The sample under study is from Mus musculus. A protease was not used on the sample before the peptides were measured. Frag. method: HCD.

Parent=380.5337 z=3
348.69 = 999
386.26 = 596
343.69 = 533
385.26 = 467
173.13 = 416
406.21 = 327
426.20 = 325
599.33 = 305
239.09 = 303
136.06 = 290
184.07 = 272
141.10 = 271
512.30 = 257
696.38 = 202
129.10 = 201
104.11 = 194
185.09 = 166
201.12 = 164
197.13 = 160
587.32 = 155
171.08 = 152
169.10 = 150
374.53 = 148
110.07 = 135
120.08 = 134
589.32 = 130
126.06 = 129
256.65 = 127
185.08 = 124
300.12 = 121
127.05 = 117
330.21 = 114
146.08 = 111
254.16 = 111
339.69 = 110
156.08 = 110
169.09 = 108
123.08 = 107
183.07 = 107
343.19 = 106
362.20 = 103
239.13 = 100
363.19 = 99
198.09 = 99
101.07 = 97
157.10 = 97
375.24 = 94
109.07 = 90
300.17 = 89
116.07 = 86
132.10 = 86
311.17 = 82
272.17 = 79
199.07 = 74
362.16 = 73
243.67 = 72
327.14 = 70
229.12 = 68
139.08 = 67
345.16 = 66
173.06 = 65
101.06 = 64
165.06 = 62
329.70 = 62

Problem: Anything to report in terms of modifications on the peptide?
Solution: The answer is no.

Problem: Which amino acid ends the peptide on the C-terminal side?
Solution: Residue: serine (S).

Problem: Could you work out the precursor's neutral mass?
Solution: Evaluating 3 × (m/z − 1.00728) gives 1138.579 Da.

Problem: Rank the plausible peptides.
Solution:
1) QSLDPSHRIS | 0.99

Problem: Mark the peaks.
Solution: 375.24 y3, 512.30 y4, 256.65 y4^2, 599.33 y5, 300.17 y5^2, 696.38 y6, 348.69 y6^2, 406.21 y7^2, 201.12 y2-H2O, 339.69 y6-H2O^2, 198.09 b2-H2O, 199.07 b2-NH3, 311.17 b3-H2O, 426.20 b4-H2O, 101.07 a1, 374.53 p-H2O^3, 300.12 DPS internal, 110.07 imm(H)

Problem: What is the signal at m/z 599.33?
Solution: mz=599.33; ion=y5; description=the last 5 residues (SHRIS), charge 1+

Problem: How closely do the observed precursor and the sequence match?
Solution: The mass error is +5.4 ppm, as the calculated m/z is 380.5316.

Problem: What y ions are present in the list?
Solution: y3, y4, y5, y6 and y7.

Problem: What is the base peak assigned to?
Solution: The m/z 348.69 peak is y6^2, meaning the last 6 residues (PSHRIS), charge 2+.